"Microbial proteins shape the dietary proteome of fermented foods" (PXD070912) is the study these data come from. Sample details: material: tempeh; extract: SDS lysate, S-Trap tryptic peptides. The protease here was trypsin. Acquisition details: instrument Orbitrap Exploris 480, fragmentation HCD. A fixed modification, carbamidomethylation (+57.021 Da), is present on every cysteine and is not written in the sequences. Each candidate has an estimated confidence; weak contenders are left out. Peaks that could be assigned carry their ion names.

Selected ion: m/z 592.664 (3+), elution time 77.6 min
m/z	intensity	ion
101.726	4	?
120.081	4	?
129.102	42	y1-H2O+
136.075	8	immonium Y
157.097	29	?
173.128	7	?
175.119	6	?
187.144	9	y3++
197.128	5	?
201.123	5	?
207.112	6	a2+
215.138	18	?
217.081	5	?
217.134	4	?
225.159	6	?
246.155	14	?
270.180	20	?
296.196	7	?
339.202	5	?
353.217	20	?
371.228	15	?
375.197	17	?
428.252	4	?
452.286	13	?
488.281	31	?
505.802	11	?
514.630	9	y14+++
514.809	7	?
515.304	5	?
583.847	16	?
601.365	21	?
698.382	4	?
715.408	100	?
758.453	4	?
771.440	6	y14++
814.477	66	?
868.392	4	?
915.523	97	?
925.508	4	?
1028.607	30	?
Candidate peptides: {"YAPTTSPLSIEKDLLK": 0.60}
Measured neutral mass: 1774.970 Da